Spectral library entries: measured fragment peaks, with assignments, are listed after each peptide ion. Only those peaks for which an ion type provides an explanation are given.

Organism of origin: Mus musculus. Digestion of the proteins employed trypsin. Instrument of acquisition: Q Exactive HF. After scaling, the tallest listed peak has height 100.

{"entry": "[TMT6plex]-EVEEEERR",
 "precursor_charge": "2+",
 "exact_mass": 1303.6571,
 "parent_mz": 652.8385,
 "mz_array": [102.055, 112.087, 157.109, 158.093, 175.119, 230.170, 331.219, 359.213, 430.286, 458.281, 460.261, 565.782, 587.324, 644.323, 688.372, 716.367, 817.412, 845.413, 946.454, 974.454],
 "intensity_array": [6, 14, 6, 12, 100, 47, 12, 20, 3, 10, 4, 3, 13, 13, 5, 13, 6, 14, 4, 7],
 "assignment": ["Imm-E", "Imm-R-NH3", "y1-H2O", "y1-NH3", "y1", "intact tag", "y2", "b1", "a2", "b2", "y3", "b7++", "b3", "p-NH3++", "a4", "b4", "a5", "b5", "y7", "b6"]}
Match probability: 98%

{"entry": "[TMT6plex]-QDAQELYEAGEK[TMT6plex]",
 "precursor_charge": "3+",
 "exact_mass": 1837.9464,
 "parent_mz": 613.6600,
 "mz_array": [101.072, 102.056, 136.076, 187.071, 230.170, 258.109, 265.119, 293.113, 330.234, 358.229, 376.276, 473.257, 487.309, 505.319, 516.299, 544.293, 562.341, 633.378, 644.357, 672.353, 744.408, 762.422, 773.400, 784.370, 801.396, 886.484, 914.480, 925.485],
 "intensity_array": [9, 21, 83, 4, 60, 4, 7, 10, 4, 11, 47, 40, 5, 13, 4, 38, 47, 30, 10, 49, 6, 11, 20, 4, 100, 8, 28, 6],
 "assignment": ["Imm-Q", "Imm-E", "Imm-Y", "int(DA)", "intact tag", "int(QE)", "int(YE-CO)", "int(YE)", "a1", "b1", "y1", "b2", "y2-H2O", "y2", "a3", "b3", "y3", "y4", "a4", "b4", "y5-H2O", "y5", "a5", "b5-NH3", "b5", "a6", "b6", "y6"]}
Match probability: 99%

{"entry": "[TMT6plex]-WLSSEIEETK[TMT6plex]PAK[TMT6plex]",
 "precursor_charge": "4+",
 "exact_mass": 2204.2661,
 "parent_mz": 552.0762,
 "mz_array": [102.055, 199.072, 215.139, 217.082, 230.170, 241.082, 243.134, 259.093, 272.687, 376.276, 388.256, 416.250, 441.303, 447.313, 451.315, 459.314, 501.340, 501.840, 529.334, 544.367, 557.355, 566.361, 570.345, 588.361, 598.356, 616.366, 621.878, 630.883, 675.403, 685.388, 703.399, 717.400, 804.446, 814.431, 832.441, 945.526, 1074.570],
 "intensity_array": [24, 5, 6, 4, 100, 7, 5, 3, 5, 27, 6, 26, 11, 16, 9, 5, 4, 14, 23, 73, 4, 16, 5, 5, 10, 22, 7, 19, 6, 20, 21, 5, 22, 11, 63, 7, 3],
 "assignment": ["Imm-E", "int(SE-H2O)", "int(EI-CO)", "int(SE)", "intact tag", "int(EE-H2O)", "int(EI)", "int(EE)", "y3++", "y1", "a1", "b1", "int(TK[TMT6plex]-H2O)", "y2", "y4++", "int(TK[TMT6plex])", "a2", "y5++", "b2", "y3", "y6-H2O++", "y6++", "int(ETK[TMT6plex]-H2O)", "int(ETK[TMT6plex])", "b3-H2O", "b3", "y7-H2O++", "y7++", "a4", "b4-H2O", "b4", "int(EETK[TMT6plex])", "a5", "b5-H2O", "b5", "b6", "b7"]}
Match probability: 99%

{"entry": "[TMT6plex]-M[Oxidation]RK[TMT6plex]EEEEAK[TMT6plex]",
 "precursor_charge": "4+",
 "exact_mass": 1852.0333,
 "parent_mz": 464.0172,
 "mz_array": [102.056, 112.087, 230.170, 376.276, 447.313, 448.016, 448.268, 492.954, 558.345, 576.356, 705.400, 834.442],
 "intensity_array": [30, 5, 59, 47, 52, 100, 67, 14, 8, 27, 12, 8],
 "assignment": ["Imm-E", "Imm-R-NH3", "intact tag", "y1", "y2", "p-CH4SO++++", "p-CH4SO++++ 13C", "y8+++", "y3-H2O", "y3", "y4", "y5"]}
Match probability: 99%

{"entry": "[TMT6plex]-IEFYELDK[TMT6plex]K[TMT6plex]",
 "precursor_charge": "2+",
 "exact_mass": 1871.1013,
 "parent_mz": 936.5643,
 "mz_array": [102.056, 120.081, 136.076, 230.170, 315.260, 343.254, 376.276, 444.302, 472.298, 591.371, 619.367, 733.534, 782.433, 848.560, 911.473, 961.646, 1090.688, 1139.587],
 "intensity_array": [4, 13, 12, 100, 15, 18, 24, 4, 17, 3, 7, 18, 4, 3, 7, 3, 3, 9],
 "assignment": ["Imm-E", "Imm-F", "Imm-Y", "intact tag", "a1", "b1", "y1", "a2", "b2", "a3", "b3", "y2", "b4", "y3", "b5", "y4", "y5", "b7"]}
Match probability: 99%